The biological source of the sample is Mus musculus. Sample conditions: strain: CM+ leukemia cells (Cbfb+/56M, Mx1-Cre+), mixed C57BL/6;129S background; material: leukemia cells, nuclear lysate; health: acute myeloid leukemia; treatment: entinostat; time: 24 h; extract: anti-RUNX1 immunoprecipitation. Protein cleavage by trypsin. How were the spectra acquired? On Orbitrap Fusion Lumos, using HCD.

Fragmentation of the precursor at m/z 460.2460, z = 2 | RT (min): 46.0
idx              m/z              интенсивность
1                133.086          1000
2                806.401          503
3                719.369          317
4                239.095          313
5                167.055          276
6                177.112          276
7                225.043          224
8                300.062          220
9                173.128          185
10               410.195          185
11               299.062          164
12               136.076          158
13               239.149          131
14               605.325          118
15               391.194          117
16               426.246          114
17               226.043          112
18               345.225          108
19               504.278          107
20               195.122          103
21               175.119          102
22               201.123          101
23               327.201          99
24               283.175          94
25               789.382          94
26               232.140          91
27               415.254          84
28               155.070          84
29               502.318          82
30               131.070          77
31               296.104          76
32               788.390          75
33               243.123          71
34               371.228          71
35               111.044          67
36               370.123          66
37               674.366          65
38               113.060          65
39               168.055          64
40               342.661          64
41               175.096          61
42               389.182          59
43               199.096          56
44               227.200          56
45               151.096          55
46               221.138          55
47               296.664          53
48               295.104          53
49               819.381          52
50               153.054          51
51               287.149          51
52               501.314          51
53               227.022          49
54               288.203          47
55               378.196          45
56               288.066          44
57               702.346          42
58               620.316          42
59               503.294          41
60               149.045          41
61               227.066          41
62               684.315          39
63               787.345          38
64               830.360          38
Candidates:
1) ISNTISER (near certain, 99%)
PTMs: none
Mass error: +0.4 ppm
Cleavages seen: 6 of 7
Observed mass: 918.477 Da
Residues the ladder does not order: S6-E7
Peaks accounted for: 806.401 is y7; 719.369 is y6; 173.128 is a2; 605.325 is y5; 391.194 is y3; 504.278 is y4; 175.119 is y1; 201.123 is b2; 788.390 is y7-H2O; 702.346 is y6-NH3